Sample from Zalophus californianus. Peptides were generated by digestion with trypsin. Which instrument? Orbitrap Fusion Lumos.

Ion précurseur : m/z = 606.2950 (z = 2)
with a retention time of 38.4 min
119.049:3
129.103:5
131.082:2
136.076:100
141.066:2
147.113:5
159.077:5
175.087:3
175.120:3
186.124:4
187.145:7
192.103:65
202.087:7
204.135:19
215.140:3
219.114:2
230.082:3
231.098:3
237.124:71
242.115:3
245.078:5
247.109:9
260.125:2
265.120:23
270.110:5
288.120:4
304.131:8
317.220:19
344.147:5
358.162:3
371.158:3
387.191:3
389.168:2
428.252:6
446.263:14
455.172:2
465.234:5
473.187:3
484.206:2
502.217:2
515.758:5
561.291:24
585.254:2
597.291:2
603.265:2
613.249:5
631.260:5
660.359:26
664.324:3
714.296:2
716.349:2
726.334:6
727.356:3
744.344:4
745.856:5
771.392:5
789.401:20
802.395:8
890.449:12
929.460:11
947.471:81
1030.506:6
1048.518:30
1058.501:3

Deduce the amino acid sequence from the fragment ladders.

The precursor ion at m/z 606.2950 carries charge 2+, so its neutral mass is 1210.575 Da.

y series read C-terminus first; origin at water plus a proton (19.018):
y1 147.113: +128.095 = K
y2 204.135: +57.022 = G
y3 317.220: +113.085 = L/I
y4 446.263: +129.043 = E
y5 561.291: +115.028 = D
y6 660.359: +99.068 = V
y7 789.401: +129.042 = E
y8 890.449: +101.048 = T
y9 947.471: +57.022 = G
y10 1048.518: +101.047 = T
Spacing between the final y ion and MH+: 163.06 = Y

The peptide that matches is YTGTEVDELGK, with a calculated mass of 1210.572 Da. Caveat: nothing in these steps tells L from I.

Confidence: high, 99%
Fragment matches: 136.076 Y immonium, 947.471 y9, 237.124 a2, 1048.518 y10, 660.359 y6, 561.291 y5, 265.120 b2, 789.401 y7, 204.135 y2, 317.220 y3, 446.263 y4, 890.449 y8, 929.460 y9-H2O, 247.109 b2-H2O, 304.131 b3-H2O, 1030.506 y10-H2O, 428.252 y4-H2O, 344.147 int EVD, 129.103 y1-H2O, 465.234 y9-H2O++, 270.110 int GTE-H2O, 245.078 int DE, 159.077 int TG, 147.113 y1, 515.758 y10-H2O++, 771.392 y7-H2O, 186.124 y2-H2O, 288.120 int GTE, 473.187 int EVDE, 242.115 int TGT-H2O, 358.162 int DEL, 231.098 int TE, 387.191 int GTEV, 131.082 int TG-CO, 141.066 int TG-H2O, 389.168 int TGTE, 597.291 precursor-H2O++, 260.125 int TGT